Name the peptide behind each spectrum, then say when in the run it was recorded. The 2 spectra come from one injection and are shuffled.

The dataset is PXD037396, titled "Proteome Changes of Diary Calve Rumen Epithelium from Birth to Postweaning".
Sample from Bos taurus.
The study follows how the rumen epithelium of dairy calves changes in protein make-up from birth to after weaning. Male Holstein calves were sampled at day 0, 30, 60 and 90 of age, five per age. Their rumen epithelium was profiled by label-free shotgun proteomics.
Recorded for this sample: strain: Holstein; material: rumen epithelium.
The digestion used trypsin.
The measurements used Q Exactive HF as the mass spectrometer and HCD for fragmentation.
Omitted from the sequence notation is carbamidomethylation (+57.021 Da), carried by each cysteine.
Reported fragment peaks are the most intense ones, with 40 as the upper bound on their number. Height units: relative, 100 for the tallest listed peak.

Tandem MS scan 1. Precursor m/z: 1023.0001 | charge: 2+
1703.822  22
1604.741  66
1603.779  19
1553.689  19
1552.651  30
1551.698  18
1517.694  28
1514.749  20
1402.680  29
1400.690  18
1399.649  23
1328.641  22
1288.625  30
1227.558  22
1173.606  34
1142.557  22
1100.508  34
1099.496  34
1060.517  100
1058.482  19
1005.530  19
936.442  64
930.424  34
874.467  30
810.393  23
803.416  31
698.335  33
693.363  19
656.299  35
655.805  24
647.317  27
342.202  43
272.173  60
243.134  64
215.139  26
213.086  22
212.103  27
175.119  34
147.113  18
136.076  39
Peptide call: ELVVSN(+0.98)NDIGEAGVQALCR (prob. 0.95)
Annotation:
175.119  y1
647.317  y5
803.416  y7
874.467  y8
1060.517  y10
1173.606  y11
1288.625  y12
1402.680  y13
1517.694  y14
1604.741  y15
1703.822  y16
243.134  b2
342.202  b3
215.139  a2
Recorded at 43.4 min

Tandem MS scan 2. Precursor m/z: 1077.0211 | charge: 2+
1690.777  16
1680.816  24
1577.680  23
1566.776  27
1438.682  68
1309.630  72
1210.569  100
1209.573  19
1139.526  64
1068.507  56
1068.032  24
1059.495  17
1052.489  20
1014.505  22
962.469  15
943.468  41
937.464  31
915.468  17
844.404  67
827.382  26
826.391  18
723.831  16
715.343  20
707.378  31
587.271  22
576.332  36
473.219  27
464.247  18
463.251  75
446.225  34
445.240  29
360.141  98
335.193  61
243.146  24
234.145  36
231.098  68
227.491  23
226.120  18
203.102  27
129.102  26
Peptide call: TEELNKEVASN(+0.98)TEMIQTSK (prob. 0.98)
Annotation:
234.145  y2
335.193  y3
463.251  y4
576.332  y5
707.378  y6
937.464  y8
1052.489  y9
1139.526  y10
1210.569  y11
1309.630  y12
1438.682  y13
1566.776  y14
1680.816  y15
231.098  b2
360.141  b3
473.219  b4
587.271  b5
844.404  b7
943.468  b8
1014.505  b9
723.831  b13++
1577.680  b14
1690.777  b15
129.102  y1-H2O
445.240  y4-H2O
446.225  y4-NH3
826.391  b7-H2O
827.382  b7-NH3
203.102  a2
1068.032  precursor-H2O++
1068.507  precursor-NH3++
243.146  internal NK
Recorded at 28.8 min